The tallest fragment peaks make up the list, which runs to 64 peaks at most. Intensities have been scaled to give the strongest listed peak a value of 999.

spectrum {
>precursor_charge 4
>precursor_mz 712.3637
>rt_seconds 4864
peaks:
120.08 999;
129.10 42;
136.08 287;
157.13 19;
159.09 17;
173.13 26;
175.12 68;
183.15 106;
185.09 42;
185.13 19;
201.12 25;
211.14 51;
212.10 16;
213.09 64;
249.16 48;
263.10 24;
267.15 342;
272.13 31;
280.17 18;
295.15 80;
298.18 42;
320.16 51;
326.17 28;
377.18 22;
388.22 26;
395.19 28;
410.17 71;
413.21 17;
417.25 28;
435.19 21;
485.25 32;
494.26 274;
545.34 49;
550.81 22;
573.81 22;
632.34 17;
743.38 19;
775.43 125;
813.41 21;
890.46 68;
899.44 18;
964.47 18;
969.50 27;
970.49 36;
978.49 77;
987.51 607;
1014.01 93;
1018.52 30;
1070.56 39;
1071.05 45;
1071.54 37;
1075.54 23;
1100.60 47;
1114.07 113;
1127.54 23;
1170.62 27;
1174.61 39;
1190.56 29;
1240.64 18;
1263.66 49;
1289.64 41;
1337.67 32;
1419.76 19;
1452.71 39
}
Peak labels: {"y1 +R": 175.12, "y3 +LE": 417.25, "y4 +K": 545.34, "y6 +TE": 775.43, "y6(2+)": 388.22, "y7 +D": 890.46, "y8 +P": 987.51, "y8(2+)": 494.26, "y9 +I": 1100.60, "y9(2+)": 550.81, "y10 +Y": 1263.66, "y10(2+)": 632.34, "y12 +GV": 1419.76, "y17(2+)": 978.49, "y18(2+) +A": 1014.01, "y19(2+) +L": 1070.56, "y20(2+) +S": 1114.07, "y21(2+) +L": 1170.62, "b2 +FF": 295.15, "b3 +D": 410.17, "y8-18": 969.50, "y8-17": 970.49, "y8-18(2+)": 485.25, "a2": 267.15, "internal-LA-28": 157.13, "internal-LS-28": 173.13, "internal-PL-28": 183.15, "internal-DP-28": 185.09, "internal-LA": 185.13, "internal-LS": 201.12, "internal-PL": 211.14, "internal-DP": 213.09, "internal-FD": 263.10, "internal-PLS-18": 280.17, "internal-PLS": 298.18, "internal-GVY": 320.16, "internal-DPL": 326.17, "internal-DPLS": 413.21, "imm. F": 120.08, "imm. Y": 136.08}
ID: FFDPLSLAGTLQDGVYIPDTEKLER and a sodium ion in place of a proton (+21.982 Da), position not fixed by the fragments
Match probability: 90%
Also possible: n/a
Neutral mass: 2845.426 Da

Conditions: Peptides were produced with trypsin as the protease. Fragmentation technique: HCD.